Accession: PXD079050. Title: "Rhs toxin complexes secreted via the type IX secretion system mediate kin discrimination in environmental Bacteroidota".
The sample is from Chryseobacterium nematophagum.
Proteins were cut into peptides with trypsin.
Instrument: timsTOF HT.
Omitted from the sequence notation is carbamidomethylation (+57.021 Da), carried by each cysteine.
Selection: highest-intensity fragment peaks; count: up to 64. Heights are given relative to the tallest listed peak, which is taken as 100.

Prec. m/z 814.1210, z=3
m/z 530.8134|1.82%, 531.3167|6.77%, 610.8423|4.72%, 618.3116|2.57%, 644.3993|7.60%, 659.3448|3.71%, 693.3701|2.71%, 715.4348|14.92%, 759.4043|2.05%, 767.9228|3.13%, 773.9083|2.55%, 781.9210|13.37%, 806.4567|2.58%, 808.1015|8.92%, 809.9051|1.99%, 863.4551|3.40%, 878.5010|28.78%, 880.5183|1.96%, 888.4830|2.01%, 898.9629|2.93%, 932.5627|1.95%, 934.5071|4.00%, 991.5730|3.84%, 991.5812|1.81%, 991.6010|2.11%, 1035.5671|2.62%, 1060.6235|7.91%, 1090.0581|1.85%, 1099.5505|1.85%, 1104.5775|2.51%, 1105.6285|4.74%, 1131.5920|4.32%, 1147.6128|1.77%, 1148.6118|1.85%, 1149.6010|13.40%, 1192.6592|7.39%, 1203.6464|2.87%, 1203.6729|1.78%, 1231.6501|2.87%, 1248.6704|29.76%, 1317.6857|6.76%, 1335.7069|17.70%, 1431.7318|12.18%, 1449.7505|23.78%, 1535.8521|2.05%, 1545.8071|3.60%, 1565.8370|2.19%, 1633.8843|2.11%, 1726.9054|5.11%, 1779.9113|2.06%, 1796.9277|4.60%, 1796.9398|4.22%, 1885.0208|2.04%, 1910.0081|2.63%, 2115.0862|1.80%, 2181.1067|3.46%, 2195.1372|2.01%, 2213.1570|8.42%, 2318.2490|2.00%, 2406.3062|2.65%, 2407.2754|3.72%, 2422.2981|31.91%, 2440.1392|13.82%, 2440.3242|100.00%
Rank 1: VKVNDHLQTNVSNIYAIGDVIK
Est. probability: 99%
Modified residues: none | Calculated mass: 2439.3122 Da | Mass error: +11.9 ppm | Share of listed intensity explained: 74% | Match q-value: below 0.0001 | Taxon: Chryseobacterium nematophagum | Neutral mass: 2439.341 Da
Explained peaks: 531.3167: y5+, 644.3993: y6+, 715.4348: y7+, 878.5010: y8+, 991.5812: y9+, 1105.6285: y10+, 1192.6592: y11+, 1885.0208: y17+, 2213.1570: y20+, 693.3701: b6+, 806.4567: b7+, 934.5071: b8+, 1035.5671: b9+, 1149.6010: b10+, 1248.6704: b11+, 1335.7069: b12+, 1449.7505: b13+, 781.9210: b14++, 863.4551: b15++, 1796.9277: b16+, 898.9629: b16++, 1910.0081: b17+, 2181.1067: b20+, 1147.6128: b21++, 2195.1372: y20-H2O+, 1131.5920: b10-H2O+, 1231.6501: b11-NH3+, 1317.6857: b12-H2O+, 659.3448: b12-H2O++, 1431.7318: b13-H2O+, 1545.8071: b14-NH3+, 1779.9113: b16-NH3+, 808.1015: parent-H2O+++, 2440.3242: parent+